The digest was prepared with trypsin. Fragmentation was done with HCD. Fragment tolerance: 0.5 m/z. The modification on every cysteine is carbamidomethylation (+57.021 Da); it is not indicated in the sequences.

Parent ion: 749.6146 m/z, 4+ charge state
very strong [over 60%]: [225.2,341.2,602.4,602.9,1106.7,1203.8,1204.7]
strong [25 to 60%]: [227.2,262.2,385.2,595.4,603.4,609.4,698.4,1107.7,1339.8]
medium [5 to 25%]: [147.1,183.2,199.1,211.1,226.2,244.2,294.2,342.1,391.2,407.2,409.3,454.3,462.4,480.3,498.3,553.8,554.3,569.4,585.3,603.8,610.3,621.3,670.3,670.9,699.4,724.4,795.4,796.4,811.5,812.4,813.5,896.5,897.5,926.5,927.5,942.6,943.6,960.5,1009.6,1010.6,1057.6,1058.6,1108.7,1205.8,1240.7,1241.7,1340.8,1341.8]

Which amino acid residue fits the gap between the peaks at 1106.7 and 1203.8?
The spacing of 97.1 matches proline (P), whose residue mass is 97.1.

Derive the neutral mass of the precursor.
Neutral mass = 4 × (m/z − 1.00728) = 2994.429 Da.

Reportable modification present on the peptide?
Nope.

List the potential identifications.
SHCIAEIDKDAVPENLPPLTADFAEDK - 99%

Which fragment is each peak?
y1 147.1
b2 225.2
y2 262.2
b3 385.2
y3 391.2
y4 462.4
b4-18 480.3
b4 498.3
b5 569.4
b10^2 585.3
y11^2 602.4
y5 609.4
y5 iso1 610.3
b6 698.4
b6 iso1 699.4
y6 724.4
y7 795.4
y7 iso1 796.4
b7 811.5
b7 iso1 812.4
y8 896.5
y8 iso1 897.5
b8 926.5
y9 1009.6
y9 iso1 1010.6
y10 1106.7
y10 iso1 1107.7
y11 1203.8
y11 iso1 1204.7
b11 1240.7
b12 1339.8
b12 iso1 1340.8

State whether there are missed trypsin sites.
1 in total, after K9.

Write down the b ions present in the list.
b2, b3, b4, b5, b6, b7, b8, b10, b11 and b12.

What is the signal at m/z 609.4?
At m/z 609.4 the ion is y5, which denotes the last 5 residues (FAEDK), charge 1+.

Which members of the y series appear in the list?
y1, y2, y3, y4, y5, y6, y7, y8, y9, y10 and y11.